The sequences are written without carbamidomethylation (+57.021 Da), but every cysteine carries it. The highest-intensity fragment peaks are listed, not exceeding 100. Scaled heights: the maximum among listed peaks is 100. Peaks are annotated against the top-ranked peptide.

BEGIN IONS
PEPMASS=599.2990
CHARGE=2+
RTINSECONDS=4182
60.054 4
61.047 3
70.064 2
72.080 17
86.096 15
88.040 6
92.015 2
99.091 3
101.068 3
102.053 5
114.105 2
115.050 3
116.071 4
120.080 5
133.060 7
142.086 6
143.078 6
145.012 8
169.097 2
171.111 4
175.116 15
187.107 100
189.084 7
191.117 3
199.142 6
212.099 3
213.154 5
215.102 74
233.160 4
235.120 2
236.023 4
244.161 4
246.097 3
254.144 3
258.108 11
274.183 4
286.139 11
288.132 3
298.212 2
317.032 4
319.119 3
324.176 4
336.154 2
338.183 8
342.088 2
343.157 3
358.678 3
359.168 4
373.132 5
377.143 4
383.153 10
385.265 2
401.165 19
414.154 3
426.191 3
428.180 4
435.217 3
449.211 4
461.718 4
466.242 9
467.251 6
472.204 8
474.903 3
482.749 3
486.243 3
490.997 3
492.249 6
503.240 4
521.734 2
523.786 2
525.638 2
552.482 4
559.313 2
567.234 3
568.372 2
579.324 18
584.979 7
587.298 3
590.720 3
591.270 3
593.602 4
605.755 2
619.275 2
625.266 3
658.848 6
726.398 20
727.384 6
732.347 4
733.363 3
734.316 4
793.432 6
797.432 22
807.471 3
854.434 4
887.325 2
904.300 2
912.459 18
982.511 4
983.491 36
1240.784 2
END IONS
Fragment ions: 175.116: y1; 338.183: y2; 466.242: y3; 579.324: y4; 726.398: y5; 797.432: y6; 912.459: y7; 983.491: y8; 492.249: y8^2+; 215.102: b2; 286.139: b3; 401.165: b4; 472.204: b5; 619.275: b6; 732.347: b7; 449.211: y3-17; 383.153: b4-18; 88.040: a1; 187.107: a2; 171.111: internal-VA; 258.108: internal-ADA; 72.080: imm V; 86.096: imm L/I; 120.080: imm F
First choice: DVADAFLQYR - 99%
PTMs: none | Chemical formula: C54H80N14O17 | Error: +0.7 ppm | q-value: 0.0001 | Species: Haloferax mediterranei | Precursor neutral mass: 1196.583 Da | Residues the ladder does not order: D1-V2

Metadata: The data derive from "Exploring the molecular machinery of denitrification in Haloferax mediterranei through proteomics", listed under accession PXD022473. Species: Haloferax mediterranei ATCC 33500. The sample: strain: R-4 (ATCC 33500); material: membrane fraction (detergent micelles); genotype: wild type; treatment: anaerobic with 50 mM nitrate (denitrifying); time: 6 days anaerobic incubation; medium: 20% salt water with 0.5% yeast extract; extract: Triton X-100 solubilised membrane proteins; method: reversed-phase peptide LC, positive ESI QTOF, Auto MS/MS. Digest: trypsin. Ions fragmented via CID.